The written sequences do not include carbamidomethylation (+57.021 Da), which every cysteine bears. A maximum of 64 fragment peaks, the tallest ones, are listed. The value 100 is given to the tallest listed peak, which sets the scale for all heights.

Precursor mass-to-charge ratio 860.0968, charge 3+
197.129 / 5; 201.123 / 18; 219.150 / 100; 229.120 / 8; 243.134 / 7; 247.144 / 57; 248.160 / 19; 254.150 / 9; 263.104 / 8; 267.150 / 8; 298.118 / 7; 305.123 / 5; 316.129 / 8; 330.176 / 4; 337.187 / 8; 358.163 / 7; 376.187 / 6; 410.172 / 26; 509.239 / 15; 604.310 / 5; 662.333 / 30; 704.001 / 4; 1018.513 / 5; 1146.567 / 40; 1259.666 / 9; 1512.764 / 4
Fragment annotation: 219.15 (a2); 247.14 (b2); 1146.57 (y11); 662.33 (y6); 410.17 (FFD internal); 248.16 (y2); 201.12 (DI-CO internal); 509.24 (b4); 254.15 (GPV internal); 1259.67 (y12); 263.10 (FD internal); 229.12 (DI internal); 316.13 (EW internal); 243.13 (IE internal); 358.16 (DIE internal); 298.12 (EW-H2O internal); 376.19 (FDI internal); 1018.51 (y9); 604.31 (b5-H2O); 197.13 (PV internal)
Best candidate: VFFDIEWEGPVLGANNKPTSETK (probable)
Calculated mass: 2577.2751 Da
Error: -2.5 ppm
Intensity explained: 92%
Cleavages seen: 7 of 22
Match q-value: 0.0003
Organism: Sordaria macrospora
Neutral mass: 2577.269 Da

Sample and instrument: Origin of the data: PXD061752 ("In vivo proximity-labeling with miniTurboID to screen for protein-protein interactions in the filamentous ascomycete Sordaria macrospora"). Sample organism: Sordaria macrospora. Proteins were digested with trypsin. The mass spectrometer used for acquisition was Q Exactive HF. Charge deconvolution was applied to those fragments whose charge was readable.